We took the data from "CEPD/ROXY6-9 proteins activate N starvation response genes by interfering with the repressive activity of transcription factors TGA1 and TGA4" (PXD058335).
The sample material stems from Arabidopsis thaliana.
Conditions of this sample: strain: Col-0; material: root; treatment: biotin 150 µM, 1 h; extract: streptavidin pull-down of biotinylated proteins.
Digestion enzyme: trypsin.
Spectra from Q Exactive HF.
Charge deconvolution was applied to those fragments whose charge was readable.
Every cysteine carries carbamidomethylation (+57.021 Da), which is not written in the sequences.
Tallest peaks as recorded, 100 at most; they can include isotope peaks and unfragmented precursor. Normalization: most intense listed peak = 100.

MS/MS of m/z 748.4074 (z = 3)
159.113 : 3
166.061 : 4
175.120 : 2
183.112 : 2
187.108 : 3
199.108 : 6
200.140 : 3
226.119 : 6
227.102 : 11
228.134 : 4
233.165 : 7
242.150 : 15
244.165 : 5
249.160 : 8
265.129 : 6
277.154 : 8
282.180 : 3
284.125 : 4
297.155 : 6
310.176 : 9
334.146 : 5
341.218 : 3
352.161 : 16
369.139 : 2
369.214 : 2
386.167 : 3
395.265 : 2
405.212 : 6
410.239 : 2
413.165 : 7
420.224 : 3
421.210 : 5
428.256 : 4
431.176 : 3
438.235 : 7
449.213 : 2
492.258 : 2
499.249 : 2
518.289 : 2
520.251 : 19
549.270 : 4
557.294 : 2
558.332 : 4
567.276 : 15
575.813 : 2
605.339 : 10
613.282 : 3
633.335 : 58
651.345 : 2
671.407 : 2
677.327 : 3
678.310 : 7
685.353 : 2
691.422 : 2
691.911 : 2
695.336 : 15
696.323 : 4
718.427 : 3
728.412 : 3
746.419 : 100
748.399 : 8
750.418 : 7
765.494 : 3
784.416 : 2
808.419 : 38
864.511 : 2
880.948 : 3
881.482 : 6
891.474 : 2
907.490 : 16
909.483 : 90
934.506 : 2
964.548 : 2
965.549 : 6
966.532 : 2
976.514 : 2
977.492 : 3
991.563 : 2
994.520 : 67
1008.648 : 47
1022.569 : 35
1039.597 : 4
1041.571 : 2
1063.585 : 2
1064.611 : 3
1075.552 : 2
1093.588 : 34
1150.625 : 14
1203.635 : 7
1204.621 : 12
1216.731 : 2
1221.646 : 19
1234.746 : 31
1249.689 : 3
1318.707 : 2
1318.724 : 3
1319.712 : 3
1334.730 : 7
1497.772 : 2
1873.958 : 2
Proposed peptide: [Formyl]-HVSPAILYIQVSVLQEQYK
Chance of being right: 0.80
Other possibilities: none close
Neutral mass: 2242.200 Da
Explained peaks: int VS-CO at 159.113 | b1 at 166.061 | int VS at 187.108 | int QV-CO at 200.140 | int QV at 228.134 | int IQ at 242.150 | int LY-CO at 249.160 | b2 at 265.129 | int LY at 277.154 | int PAI at 282.180 | y2 at 310.176 | int IQV at 341.218 | b3 at 352.161 | int SPAI at 369.214 | int QEQ at 386.167 | int PAIL at 395.265 | int YIQ at 405.212 | y3-H2O at 420.224 | y3-NH3 at 421.210 | y3 at 438.235 | b4 at 449.213 | a5 at 492.258 | int LQEQ at 499.249 | b5 at 520.251 | y4-H2O at 549.270 | int PAILY at 558.332 | y4 at 567.276 | b10²⁺ at 575.813 | a6 at 605.339 | b6 at 633.335 | int PAILYI at 671.407 | y5-H2O at 677.327 | y5-NH3 at 678.310 | y5 at 695.336 | a7 at 718.427 | b7-H2O at 728.412 | b7 at 746.419 | y6 at 808.419 | a8 at 881.482 | b8-H2O at 891.474 | y7 at 907.490 | b8 at 909.483 | y8-H2O at 976.514 | y8-NH3 at 977.492 | y8 at 994.520 | b9 at 1022.569 | y9 at 1093.588 | b10 at 1150.625 | y10-H2O at 1203.635 | y10-NH3 at 1204.621 | y10 at 1221.646 | b11 at 1249.689 | b12-H2O at 1318.707 | b12-H2O isotope at 1319.712 | y11 at 1334.730